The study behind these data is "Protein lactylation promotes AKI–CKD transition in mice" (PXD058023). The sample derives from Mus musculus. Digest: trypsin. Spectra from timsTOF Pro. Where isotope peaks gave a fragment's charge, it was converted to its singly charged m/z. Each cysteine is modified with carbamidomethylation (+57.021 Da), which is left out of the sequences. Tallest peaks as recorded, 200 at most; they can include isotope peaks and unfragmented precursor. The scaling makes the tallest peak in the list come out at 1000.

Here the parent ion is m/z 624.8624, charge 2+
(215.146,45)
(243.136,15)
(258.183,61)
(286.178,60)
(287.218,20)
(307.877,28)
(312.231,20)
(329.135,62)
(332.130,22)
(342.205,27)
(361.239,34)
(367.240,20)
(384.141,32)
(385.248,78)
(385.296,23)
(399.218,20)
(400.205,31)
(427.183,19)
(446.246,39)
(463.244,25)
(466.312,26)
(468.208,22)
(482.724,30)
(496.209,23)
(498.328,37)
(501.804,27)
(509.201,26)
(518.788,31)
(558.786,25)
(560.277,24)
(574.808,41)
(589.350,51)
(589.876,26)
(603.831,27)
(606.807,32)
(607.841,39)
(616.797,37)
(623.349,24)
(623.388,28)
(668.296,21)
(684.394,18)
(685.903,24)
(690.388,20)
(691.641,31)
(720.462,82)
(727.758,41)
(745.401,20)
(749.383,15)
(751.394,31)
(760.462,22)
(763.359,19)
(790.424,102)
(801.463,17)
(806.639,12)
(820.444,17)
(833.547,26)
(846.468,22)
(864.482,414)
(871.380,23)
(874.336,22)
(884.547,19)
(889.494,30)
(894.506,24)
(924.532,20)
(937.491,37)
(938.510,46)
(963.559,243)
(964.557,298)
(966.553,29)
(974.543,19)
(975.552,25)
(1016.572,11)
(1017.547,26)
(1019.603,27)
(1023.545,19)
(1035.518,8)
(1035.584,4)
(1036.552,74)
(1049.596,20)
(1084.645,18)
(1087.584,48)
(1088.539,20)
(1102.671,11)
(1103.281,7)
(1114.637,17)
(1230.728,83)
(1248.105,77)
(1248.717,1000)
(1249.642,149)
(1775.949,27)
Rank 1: AK(hib)VLENFLTK [good]
Mods: hydroxyisobutyrylation on K2; Mass error: -1.8 ppm; Cleavages seen: 5 of 9; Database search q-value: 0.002; Protein match: E3 ubiquitin/ISG15 ligase TRIM25 (Trim25, Q61510); Location: 443-452; Neutral mass: 1247.710 Da; Order not fixed by the main ion series: E5-F7, L8-K10
Peak assignments:
mz,ion
258.183,a(2)
286.178,b(2)
342.205,internal-VLE
361.239,y(3)
367.240,b(3)-H2O
385.248,b(3)
498.328,b(4)
589.350,y(9) 2+
751.394,y(6)
846.468,y(7)-H2O
864.482,y(7)
963.559,y(8)
1248.717,parent